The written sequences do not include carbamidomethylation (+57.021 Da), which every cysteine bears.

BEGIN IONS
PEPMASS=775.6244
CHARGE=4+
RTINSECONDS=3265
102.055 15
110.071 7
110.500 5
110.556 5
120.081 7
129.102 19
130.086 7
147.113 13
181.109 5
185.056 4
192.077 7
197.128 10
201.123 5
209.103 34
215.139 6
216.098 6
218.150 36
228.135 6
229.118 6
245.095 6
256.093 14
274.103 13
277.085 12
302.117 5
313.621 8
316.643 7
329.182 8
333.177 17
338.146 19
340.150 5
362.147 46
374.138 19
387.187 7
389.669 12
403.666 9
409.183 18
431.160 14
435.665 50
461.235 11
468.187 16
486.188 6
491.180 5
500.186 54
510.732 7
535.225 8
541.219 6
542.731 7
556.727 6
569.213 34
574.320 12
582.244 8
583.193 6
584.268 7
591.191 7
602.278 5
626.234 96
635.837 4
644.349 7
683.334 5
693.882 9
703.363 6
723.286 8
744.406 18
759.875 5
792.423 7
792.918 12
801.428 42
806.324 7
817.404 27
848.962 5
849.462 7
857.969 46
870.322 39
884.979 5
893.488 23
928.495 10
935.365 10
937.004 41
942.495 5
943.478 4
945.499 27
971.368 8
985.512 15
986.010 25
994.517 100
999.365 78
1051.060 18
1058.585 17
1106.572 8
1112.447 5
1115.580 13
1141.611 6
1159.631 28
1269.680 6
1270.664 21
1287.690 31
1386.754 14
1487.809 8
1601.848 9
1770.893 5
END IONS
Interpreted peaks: 994.517 = y18²⁺; 626.234 = b6; 999.365 = b9; 500.186 = b9²⁺; 435.665 = b8²⁺; 362.147 = b7²⁺; 857.969 = y15²⁺; 801.428 = y14²⁺; 937.004 = y17²⁺; 870.322 = b8; 218.150 = y2; 569.213 = b5; 209.103 = b2; 1287.690 = y11; 1159.631 = y10; 817.404 = y7; 945.499 = y8; 986.010 = y18-NH3²⁺; 893.488 = y16²⁺; 1270.664 = y11-NH3; 374.138 = PM[Oxidation]E internal; 129.102 = y1-H2O; 338.146 = b3; 1051.060 = y19²⁺; 744.406 = y13²⁺; 409.183 = b4; 333.177 = y3; 1058.585 = y9; 102.055 = E immonium; 985.512 = y18-H2O²⁺; 256.093 = DSA-H2O internal; 431.160 = GPM[Oxidation]E internal; 1386.754 = y12; 1115.580 = y20²⁺; 147.113 = y1; 274.103 = DSA internal; 574.320 = y5; 277.085 = M[Oxidation]E internal; 792.918 = y14-NH3²⁺; 461.235 = y4; 197.128 = TL-H2O internal; 928.495 = y17-NH3²⁺; 935.365 = b9-CH4SO; 693.882 = y12²⁺; 1601.848 = y14; 313.621 = b6²⁺; 723.286 = b7; 329.182 = LNT internal; 1487.809 = y13; 971.368 = a9; 1106.572 = y20-H2O²⁺; 387.187 = IDSA internal; 644.349 = y11²⁺; 792.423 = y14-H2O²⁺; 849.462 = y15-NH3²⁺; 806.324 = b8-CH4SO; 110.071 = H immonium; 130.086 = y1-NH3; 216.098 = NT internal; 228.135 = LN internal; 245.095 = PM[Oxidation] internal; 541.219 = a5; 556.727 = b10²⁺; 215.139 = TL internal; 1269.680 = y11-H2O; 1141.611 = y10-H2O; 703.363 = y6; 229.118 = ID internal; 201.123 = y2-NH3; 181.109 = a2; 491.180 = b9-H2O²⁺; 884.979 = y16-NH3²⁺; 848.962 = y15-H2O²⁺; 302.117 = GPM[Oxidation] internal; 1112.447 = b10; 635.837 = y11-NH3²⁺
Proposed sequence: AHEACGPM[Oxidation]EIDSALNTVQTLKNELQDAK
Confidence: 0.99
Other possibilities: none
Mods: oxidation on M8; Precursor error: +1.2 ppm; Matched intensity: 90%; Precursor neutral mass: 3098.468 Da

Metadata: Sampled organism(s): Homo sapiens. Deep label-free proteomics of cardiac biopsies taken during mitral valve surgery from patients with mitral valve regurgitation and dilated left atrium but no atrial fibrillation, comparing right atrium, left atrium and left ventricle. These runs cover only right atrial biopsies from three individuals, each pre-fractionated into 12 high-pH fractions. The sample: material: right atrium biopsy; clinical group: mitral valve regurgitation; fraction: 10. Digestion protease: trypsin. Recorded with HCD fragmentation (instrument: Q Exactive).